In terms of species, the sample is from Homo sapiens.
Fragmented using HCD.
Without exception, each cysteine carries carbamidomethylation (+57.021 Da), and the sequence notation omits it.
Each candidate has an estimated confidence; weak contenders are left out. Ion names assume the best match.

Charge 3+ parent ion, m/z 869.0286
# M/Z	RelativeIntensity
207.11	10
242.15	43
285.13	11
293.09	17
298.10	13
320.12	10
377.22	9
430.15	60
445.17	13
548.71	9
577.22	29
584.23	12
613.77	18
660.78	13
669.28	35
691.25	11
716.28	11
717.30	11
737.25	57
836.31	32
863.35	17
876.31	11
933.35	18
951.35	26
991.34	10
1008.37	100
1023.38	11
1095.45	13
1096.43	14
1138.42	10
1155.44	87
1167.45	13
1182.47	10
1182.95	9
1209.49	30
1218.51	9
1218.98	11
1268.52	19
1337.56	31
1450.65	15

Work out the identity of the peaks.
242.15 = b3+ | 285.13 = internal-FH | 293.09 = y2+ | 298.10 = internal-HC | 320.12 = internal-FGD | 430.15 = y3+ | 445.17 = internal-CFH | 577.22 = y4+ | 669.28 = b11++ | 737.25 = y5+ | 836.31 = y6+ | 863.35 = precursor-NH3+++ | 951.35 = y7+ | 991.34 = y8-NH3+ | 1008.37 = y8+ | 1095.45 = b9+ | 1155.44 = y9+ | 1182.47 = y18++ | 1209.49 = b10+ | 1268.52 = y10+ | 1337.56 = b11+ | 1450.65 = b12+

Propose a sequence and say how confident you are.
  GLAYCETHYNQLFGDVCFHCN, secure

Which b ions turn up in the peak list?
b3, b9, b10, b11 and b12.

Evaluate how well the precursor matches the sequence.
Compared with the calculated m/z (869.0280), the error amounts to +0.7 ppm.

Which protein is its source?
LIM and senescent cell antigen-like-containing domain protein 1 (LIMS1, P48059), residues 236 to 256.